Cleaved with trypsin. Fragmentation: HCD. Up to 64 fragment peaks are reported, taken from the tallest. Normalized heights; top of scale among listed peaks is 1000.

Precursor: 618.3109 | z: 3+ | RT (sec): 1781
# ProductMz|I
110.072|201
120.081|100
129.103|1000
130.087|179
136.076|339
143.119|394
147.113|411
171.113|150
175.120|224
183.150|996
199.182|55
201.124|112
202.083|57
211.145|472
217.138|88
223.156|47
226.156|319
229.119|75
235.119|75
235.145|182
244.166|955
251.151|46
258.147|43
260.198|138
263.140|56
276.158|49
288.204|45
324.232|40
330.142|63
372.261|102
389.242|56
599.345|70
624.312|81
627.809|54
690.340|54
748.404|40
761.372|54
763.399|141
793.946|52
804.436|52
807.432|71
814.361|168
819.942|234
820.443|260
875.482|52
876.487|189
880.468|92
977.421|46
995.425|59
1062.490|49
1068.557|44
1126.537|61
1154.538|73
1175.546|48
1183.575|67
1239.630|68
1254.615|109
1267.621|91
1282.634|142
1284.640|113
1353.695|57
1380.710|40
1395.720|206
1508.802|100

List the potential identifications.
AVSNQVADNYYRPDLK
Confidence: confident

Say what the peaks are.
* 129.103 = y1-H2O
* 130.087 = y1-NH3
* 136.076 = Y immonium
* 143.119 = a2
* 147.113 = y1
* 171.113 = b2
* 258.147 = b3
* 260.198 = y2
* 330.142 = int(SNQ)
* 627.809 = y10 2+
* 1062.490 = b10
* 1068.557 = y8
* 1183.575 = y9
* 1254.615 = y10
* 1353.695 = y11

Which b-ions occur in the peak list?
b2, b3 and b10.

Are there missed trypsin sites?
No missed cleavages.

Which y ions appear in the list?
y1, y2, y8, y9, y10 and y11.

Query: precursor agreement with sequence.
Taking 618.3111 as the calculated m/z, the error equals -0.4 ppm.